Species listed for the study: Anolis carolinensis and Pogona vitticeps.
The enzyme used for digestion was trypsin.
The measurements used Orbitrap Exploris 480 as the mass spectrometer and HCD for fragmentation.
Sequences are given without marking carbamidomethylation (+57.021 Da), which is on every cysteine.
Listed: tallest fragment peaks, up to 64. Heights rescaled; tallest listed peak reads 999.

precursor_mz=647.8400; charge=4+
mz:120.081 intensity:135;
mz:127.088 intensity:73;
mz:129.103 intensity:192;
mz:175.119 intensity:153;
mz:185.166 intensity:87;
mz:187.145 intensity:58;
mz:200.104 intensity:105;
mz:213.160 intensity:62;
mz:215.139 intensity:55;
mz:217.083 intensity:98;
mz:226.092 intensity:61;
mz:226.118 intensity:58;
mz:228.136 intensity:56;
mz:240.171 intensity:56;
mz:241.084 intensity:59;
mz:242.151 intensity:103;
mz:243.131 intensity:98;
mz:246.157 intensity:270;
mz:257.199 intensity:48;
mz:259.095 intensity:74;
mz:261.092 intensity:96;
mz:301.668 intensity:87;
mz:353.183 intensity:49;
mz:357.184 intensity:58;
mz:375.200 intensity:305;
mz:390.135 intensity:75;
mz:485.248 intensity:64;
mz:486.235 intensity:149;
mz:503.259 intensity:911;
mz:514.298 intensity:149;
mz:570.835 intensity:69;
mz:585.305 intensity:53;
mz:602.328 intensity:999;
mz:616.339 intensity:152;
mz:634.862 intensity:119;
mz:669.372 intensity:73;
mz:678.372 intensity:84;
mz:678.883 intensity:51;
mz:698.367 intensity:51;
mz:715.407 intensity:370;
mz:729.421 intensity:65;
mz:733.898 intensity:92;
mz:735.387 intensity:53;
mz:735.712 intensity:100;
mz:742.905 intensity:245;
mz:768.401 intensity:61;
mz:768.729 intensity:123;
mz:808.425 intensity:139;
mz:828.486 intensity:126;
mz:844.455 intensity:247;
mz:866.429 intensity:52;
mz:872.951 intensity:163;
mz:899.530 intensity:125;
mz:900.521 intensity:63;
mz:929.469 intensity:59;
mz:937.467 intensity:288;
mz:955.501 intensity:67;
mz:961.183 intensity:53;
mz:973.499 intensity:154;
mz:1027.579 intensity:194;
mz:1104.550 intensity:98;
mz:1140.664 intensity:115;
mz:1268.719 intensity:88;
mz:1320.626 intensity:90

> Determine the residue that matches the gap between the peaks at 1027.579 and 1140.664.
The residue matching the gap of 113.085 is leucine or isoleucine (L/I), residue mass 113.084.

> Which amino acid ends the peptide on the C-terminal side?
Residue: arginine (R).

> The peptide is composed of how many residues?
The peptide has 22 residues.

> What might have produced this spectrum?
KKLETDIAQIQSEMEEIVQEAR (0.99)

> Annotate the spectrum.
mz,ion
602.328,y5
503.259,y4
715.407,b6
375.200,y3
937.467,b16^2
246.157,y2
844.455,y7
742.905,b13^2
1027.579,b9
129.103,b2^2
872.951,b15^2
973.499,y8
175.119,y1
486.235,y4-NH3
514.298,b9^2
808.425,b14^2
828.486,b7
899.530,b8
634.862,b11^2
1140.664,b10
200.104,int. AQ
242.151,int. QI
217.083,int. TD
1104.550,y9
243.131,y4-H2O^2
261.092,int. EM
733.898,b13-H2O^2
1320.626,y11
1268.719,b11
301.668,y5^2
185.166,int. IV-CO
390.135,int. EME
259.095,int. EE
669.372,b12-H2O^2
570.835,b10^2
955.501,y8-H2O
485.248,y4-H2O
213.160,int. IV
241.084,int. EE-H2O
357.184,y3-H2O
240.171,b2-NH3
228.136,int. VQ
585.305,y5-NH3
698.367,b6-NH3
257.199,b2

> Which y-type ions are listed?
y1, y2, y3, y4, y5, y7, y8, y9 and y11.

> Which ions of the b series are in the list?
b2, b6, b7, b8, b9, b10, b11, b13, b14, b15 and b16.

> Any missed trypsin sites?
Total missed: 2 (after K1 and K2).